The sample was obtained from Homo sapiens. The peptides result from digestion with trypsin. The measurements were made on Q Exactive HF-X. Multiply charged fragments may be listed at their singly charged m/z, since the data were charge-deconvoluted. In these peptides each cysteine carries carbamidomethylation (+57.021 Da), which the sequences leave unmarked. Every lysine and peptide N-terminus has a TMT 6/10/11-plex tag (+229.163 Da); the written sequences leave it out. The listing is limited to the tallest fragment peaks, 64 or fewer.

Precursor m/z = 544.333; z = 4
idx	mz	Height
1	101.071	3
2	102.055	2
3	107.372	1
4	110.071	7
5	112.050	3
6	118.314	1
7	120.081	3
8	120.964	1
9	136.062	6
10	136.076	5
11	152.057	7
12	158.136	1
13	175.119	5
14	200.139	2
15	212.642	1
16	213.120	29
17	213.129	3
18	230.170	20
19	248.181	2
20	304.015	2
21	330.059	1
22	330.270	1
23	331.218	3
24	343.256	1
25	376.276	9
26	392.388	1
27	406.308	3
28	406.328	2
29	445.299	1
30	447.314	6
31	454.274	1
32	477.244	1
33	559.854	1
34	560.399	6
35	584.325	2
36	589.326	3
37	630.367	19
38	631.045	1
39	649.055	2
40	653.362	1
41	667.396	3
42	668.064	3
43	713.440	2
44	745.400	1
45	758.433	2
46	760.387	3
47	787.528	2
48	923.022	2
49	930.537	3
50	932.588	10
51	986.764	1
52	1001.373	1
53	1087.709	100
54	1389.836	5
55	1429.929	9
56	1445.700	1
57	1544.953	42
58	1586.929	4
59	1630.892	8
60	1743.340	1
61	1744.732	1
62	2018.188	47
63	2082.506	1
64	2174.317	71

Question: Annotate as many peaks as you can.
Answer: 2174.317 is precursor, 1544.953 is y10, 230.170 is tag ion, 630.367 is b4, 376.276 is y1, 1429.929 is y9, 447.314 is y2, 560.399 is y3, 331.218 is b1, 758.433 is b10(2+), 787.528 is y6, 102.055 is Imm-E, 745.400 is b5

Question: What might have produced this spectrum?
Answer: TALDDRKEGAVLAK (confidence 99%)

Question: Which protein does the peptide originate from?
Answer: Sulfhydryl oxidase 1 (QSOX1, O00391), residues 373 to 386.